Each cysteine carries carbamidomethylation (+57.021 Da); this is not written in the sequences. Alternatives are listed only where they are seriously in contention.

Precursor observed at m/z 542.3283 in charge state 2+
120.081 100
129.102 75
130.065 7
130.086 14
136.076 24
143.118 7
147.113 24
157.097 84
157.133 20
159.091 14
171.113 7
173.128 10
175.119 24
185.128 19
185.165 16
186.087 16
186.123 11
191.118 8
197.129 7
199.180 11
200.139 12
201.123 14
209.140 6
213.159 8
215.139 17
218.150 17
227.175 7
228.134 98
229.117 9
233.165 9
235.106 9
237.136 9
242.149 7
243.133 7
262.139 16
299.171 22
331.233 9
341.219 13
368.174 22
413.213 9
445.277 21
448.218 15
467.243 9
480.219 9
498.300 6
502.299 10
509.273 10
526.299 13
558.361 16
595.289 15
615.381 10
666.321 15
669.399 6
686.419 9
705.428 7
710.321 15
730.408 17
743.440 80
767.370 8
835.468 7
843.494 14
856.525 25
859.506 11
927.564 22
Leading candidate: [Carbamyl]-LALGQINIAK
Match probability: 99%
Modified residues: carbamylation on the N-terminus | Chemical formula: C48H86N14O14 | Monoisotopic mass: 1082.6448 Da | Mass error: -2.5 ppm | Explained intensity: 57% | Cleavages seen: 9 of 9 | Source protein: GTP-binding protein 4 (GTPBP4, Q9BZE4) | Species: Homo sapiens | Measured neutral mass: 1082.642 Da
Fragment annotation:
129.102	a(1)+
130.086	y(1)-NH3+
143.118	internal LG-CO
147.113	y(1)+
157.097	b(1)+
157.133	internal AL-CO
171.113	internal LG
185.128	internal AL
186.087	internal GQ
200.139	a(2)+
201.123	y(2)-NH3+
218.150	y(2)+
228.134	b(2)+
242.149	internal QI
299.171	internal LGQ
331.233	y(3)+
341.219	b(3)+
413.213	internal GQIN
445.277	y(4)+
498.300	a(5)+
509.273	b(5)-NH3+
526.299	b(5)+
558.361	y(5)+
669.399	y(6)-NH3+
686.419	y(6)+
743.440	y(7)+
856.525	y(8)+
927.564	y(9)+

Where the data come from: The sample under study is from Homo sapiens. The sample: run type: fraction series; strain: HEK293; material: cells; dose: 250 µg peptide; fraction: 04. Peptides were produced with trypsin as the protease. Note that fragmentation was by HCD.